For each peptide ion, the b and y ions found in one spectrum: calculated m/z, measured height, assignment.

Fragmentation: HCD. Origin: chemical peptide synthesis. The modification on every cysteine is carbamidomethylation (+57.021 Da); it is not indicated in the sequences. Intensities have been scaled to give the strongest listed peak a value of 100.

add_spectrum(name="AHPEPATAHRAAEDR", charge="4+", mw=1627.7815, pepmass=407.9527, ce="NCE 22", peakList=[(209.103, 65, "b2"), (302.148, 4, "b6 2+"), (342.841, 11, "y9 3+"), (398.871, 18, "y11 3+"), (427.715, 17, "y7 2+"), (435.199, 15, "b4"), (463.234, 24, "y8 2+"), (474.236, 100, "y13 3+"), (513.757, 55, "y9 2+"), (549.276, 7, "y10 2+"), (597.802, 80, "y11 2+"), (603.289, 8, "b6"), (662.324, 7, "y12 2+")])

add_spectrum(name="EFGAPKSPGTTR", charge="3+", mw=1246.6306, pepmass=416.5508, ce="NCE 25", peakList=[(175.119, 2, "y1"), (266.148, 21, "y5 2+"), (276.167, 3, "y2"), (277.118, 2, "b2"), (309.664, 3, "y6 2+"), (334.140, 1, "b3"), (373.711, 5, "y7 2+"), (377.214, 6, "y3"), (422.238, 100, "y8 2+"), (434.236, 17, "y4"), (457.756, 7, "y9 2+"), (486.267, 61, "y10 2+"), (531.289, 31, "y5"), (559.801, 5, "y11 2+"), (618.321, 34, "y6"), (717.357, 1, "b7"), (746.416, 4, "y7"), (843.468, 1, "y8")])

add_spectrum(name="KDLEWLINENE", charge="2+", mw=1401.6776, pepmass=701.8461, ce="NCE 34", peakList=[(148.060, 100, "y1"), (244.129, 7, "b2"), (262.103, 23, "y2"), (357.213, 9, "b3"), (486.256, 14, "b4"), (571.298, 6, "b9 2+"), (672.335, 21, "b5"), (785.419, 31, "b6"), (898.503, 25, "b7"), (1012.546, 8, "b8")])

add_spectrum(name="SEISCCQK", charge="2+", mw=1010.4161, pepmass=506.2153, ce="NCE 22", peakList=[(147.113, 8, "y1"), (217.082, 79, "b2"), (330.166, 12, "b3"), (398.178, 45, "y6 2+"), (595.233, 10, "y4"), (682.265, 100, "y5"), (795.349, 72, "y6")])

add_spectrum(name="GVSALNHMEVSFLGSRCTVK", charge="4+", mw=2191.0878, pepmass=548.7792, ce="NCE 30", peakList=[(147.113, 12, "y1"), (157.097, 13, "b2"), (244.129, 3, "b3"), (404.211, 2, "y7 2+"), (460.753, 1, "y8 2+"), (534.287, 2, "y9 2+"), (550.941, 6, "y14 3+"), (577.803, 3, "y10 2+"), (588.956, 11, "y15 3+"), (626.650, 14, "y16 3+"), (650.329, 16, "y17 3+"), (679.340, 100, "y18 3+"), (679.352, 100, "b7"), (691.858, 8, "y12 2+"), (757.379, 13, "y13 2+"), (807.414, 7, "y7"), (825.908, 9, "y14 2+"), (882.930, 7, "y15 2+"), (920.498, 2, "y8"), (939.472, 3, "y16 2+")])

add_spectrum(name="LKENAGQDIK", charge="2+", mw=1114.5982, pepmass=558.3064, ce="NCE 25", peakList=[(147.113, 22, "y1"), (242.186, 45, "b2"), (260.197, 28, "y2"), (371.229, 13, "b3"), (375.224, 7, "y3"), (428.712, 4, "b8 2+"), (485.272, 5, "b4"), (501.764, 49, "y9 2+"), (503.282, 2, "y4"), (556.309, 9, "b5"), (560.304, 17, "y5"), (631.341, 14, "y6"), (741.389, 4, "b7"), (745.384, 28, "y7"), (856.416, 43, "b8"), (874.427, 100, "y8"), (969.500, 24, "b9")])

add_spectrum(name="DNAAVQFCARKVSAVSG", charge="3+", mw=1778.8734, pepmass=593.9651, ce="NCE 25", peakList=[(163.071, 19, "y2"), (230.077, 49, "b2"), (301.114, 34, "b3"), (372.151, 18, "b4"), (471.220, 3, "b5"), (519.277, 5, "y6"), (591.308, 18, "y11 2+"), (655.338, 62, "y12 2+"), (704.872, 100, "y13 2+"), (724.359, 4, "b13 2+"), (740.390, 89, "y14 2+"), (775.909, 77, "y15 2+"), (809.412, 6, "b15 2+")])

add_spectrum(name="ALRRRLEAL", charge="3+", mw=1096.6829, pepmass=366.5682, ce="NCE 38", peakList=[(132.102, 100, "y1"), (185.128, 24, "b2"), (203.139, 20, "y2"), (249.169, 8, "b4 2+"), (327.220, 28, "b5 2+"), (341.230, 15, "b3"), (383.762, 13, "b6 2+"), (448.283, 27, "b7 2+"), (457.288, 23, "y7 2+"), (483.801, 5, "b8 2+"), (497.331, 23, "b4"), (601.367, 7, "y5")])

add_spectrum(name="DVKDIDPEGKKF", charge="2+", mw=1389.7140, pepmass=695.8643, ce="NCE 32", peakList=[(166.086, 2, "y1"), (215.103, 7, "b2"), (294.181, 39, "y2"), (343.198, 8, "b3"), (422.276, 6, "y3"), (458.225, 39, "b4"), (479.298, 15, "y4"), (524.769, 1, "y9 2+"), (571.309, 25, "b5"), (588.817, 59, "y10 2+"), (608.340, 2, "y5"), (613.325, 16, "b11 2+"), (638.351, 24, "y11 2+"), (686.336, 48, "b6"), (705.393, 100, "y6"), (783.388, 1, "b7"), (820.420, 19, "y7"), (912.431, 7, "b8"), (933.504, 14, "y8"), (969.452, 3, "b9"), (1048.531, 38, "y9"), (1097.547, 9, "b10"), (1176.626, 10, "y10")])